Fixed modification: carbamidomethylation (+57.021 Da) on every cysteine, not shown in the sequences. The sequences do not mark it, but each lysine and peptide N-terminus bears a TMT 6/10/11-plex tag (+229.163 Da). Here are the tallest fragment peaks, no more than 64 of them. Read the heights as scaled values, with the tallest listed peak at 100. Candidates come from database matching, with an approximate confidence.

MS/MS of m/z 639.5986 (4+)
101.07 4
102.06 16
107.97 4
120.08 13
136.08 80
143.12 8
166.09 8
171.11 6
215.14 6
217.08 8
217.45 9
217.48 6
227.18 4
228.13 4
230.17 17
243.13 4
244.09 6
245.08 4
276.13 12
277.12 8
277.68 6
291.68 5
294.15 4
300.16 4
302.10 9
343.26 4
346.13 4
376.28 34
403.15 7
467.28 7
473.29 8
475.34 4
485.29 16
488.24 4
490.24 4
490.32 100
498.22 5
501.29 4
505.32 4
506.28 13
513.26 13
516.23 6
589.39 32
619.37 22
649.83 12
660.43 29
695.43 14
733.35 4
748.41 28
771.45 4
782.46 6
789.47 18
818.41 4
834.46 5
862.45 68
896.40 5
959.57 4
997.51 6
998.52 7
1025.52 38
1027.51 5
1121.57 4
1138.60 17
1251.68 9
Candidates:
1. EFLENYLLTDEGLEAVNK [99%]
Mods: only the fixed ones | Theoretical neutral mass: 2554.3572 Da | Mass error: +3.2 ppm | Protein: Maltose/maltodextrin-binding periplasmic protein (malE, P0AEX9) | Species: Escherichia coli
Peak identities:
490.32: y2
136.08: Imm-Y
862.45: b5
1025.52: b6
376.28: y1
589.39: y3
660.43: y4
748.41: b4
619.37: b3
789.47: y5
1138.60: b7
230.17: whole tag
102.06: Imm-E
120.08: Imm-F
506.28: b2
302.10: internal-DEG
1251.68: b8
143.12: internal-GL-CO
217.08: internal-TD
473.29: y2-NH3
403.15: internal-TDEG
171.11: internal-GL
244.09: internal-EN
215.14: internal-LT
834.46: a5
245.08: internal-DE
243.13: internal-LE
771.45: y5-H2O
1121.57: b7-NH3
959.57: y7
300.16: internal-EGL
227.18: internal-LL
346.13: internal-TDE

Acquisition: Organism: Rattus norvegicus. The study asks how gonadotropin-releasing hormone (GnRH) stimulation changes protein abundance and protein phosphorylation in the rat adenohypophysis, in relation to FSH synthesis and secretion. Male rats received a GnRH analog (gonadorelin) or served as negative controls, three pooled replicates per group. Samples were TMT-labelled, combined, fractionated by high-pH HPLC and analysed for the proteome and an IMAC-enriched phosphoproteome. Digested with trypsin. The fragmentation method was HCD, and the measurements were made on Q Exactive HF.